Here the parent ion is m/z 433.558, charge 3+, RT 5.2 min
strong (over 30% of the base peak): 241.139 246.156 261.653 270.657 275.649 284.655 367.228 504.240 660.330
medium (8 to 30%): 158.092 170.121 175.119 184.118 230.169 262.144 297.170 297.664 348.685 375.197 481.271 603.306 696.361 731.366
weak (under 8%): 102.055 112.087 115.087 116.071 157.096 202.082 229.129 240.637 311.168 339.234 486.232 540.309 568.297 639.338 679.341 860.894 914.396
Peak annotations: 660.330 (y6), 284.655 (b3^2), 275.649 (b3-H2O^2), 241.139 (b2^2), 504.240 (y4), 367.228 (b1), 246.156 (y2), 175.119 (y1), 230.169 (whole tag), 731.366 (y7), 696.361 (b5), 375.197 (y3), 348.685 (b5^2), 481.271 (b2), 158.092 (y1-NH3), 184.118 (b1^2), 603.306 (y5), 157.096 (internal-GV), 339.234 (a1), 486.232 (y4-H2O), 229.129 (y2-NH3), 639.338 (b4), 679.341 (b5-NH3), 568.297 (b3), 102.055 (immonium E), 112.087 (immonium R-NH3), 540.309 (a3), 311.168 (b4-H2O^2), 202.082 (internal-NS)
Leading candidate: [TMT6plex]-HNSAGVEEAR (confidence 99%)
Mods: a TMT 6/10/11-plex tag on the N-terminus
Monoisotopic mass: 1297.6578 Da
Share of listed intensity explained: 83%
Cleavages seen: 9 of 9
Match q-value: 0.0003
From protein: 1-deoxy-D-xylulose-5-phosphate synthase (dxs, A0A3T1CF53)
Location: 630-639
Species: Qipengyuania flava
Stretches of unproven order: none

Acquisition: Sample species: Qipengyuania flava. Experimental condition: strain: 21-3; genome: CP032228; material: cells; genotype: wild type; medium: 2216E marine broth in artificial seawater. Peptides were generated by digestion with trypsin. Data were collected with HCD fragmentation on Q Exactive Plus.